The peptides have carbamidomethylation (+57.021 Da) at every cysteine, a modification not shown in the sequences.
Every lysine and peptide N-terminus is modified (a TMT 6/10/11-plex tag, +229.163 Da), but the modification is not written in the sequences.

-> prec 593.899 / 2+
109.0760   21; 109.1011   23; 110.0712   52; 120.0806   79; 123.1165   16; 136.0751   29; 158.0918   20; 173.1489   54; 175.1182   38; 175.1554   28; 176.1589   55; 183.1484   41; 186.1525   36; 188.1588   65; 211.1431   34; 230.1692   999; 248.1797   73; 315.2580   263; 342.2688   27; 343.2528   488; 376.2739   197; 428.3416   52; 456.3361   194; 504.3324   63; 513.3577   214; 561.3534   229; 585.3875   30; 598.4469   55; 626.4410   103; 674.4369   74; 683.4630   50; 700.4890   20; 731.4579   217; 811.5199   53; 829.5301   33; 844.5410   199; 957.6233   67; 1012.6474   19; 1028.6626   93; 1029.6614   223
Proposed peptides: {"LLGLGQK": "very strong"}
Elemental formula: C49[13C]8H101N11[15N]2O13; Calculated mass: 1185.7851 Da; Matched intensity: 75%; Cleavages seen: 6 of 6; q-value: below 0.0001; Source protein: Nuclear autoantigenic sperm protein (Nasp, Q99MD9); Protein positions: 46-52; Species: Mus musculus; Order not fixed by the main ion series: none
Assignments: 230.1692 = whole tag, 315.2580 = a1, 343.2528 = b1, 376.2739 = y1, 428.3416 = a2, 456.3361 = b2, 504.3324 = y2, 513.3577 = b3, 561.3534 = y3, 585.3875 = prec-NH3++, 598.4469 = a4, 626.4410 = b4, 674.4369 = y4, 683.4630 = b5, 731.4579 = y5, 811.5199 = b6, 844.5410 = y6

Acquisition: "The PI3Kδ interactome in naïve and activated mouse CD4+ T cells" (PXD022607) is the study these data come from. The sample originates from Mus musculus. Recorded for this sample: material: CD4+ T cell blasts; extract: streptavidin affinity purification; mixed: p110δ-AviTag vs control pull-down, unstimulated vs TCR-stimulated. Protein digestion was performed with trypsin. Instrument: Q Exactive Plus; fragmentation: HCD.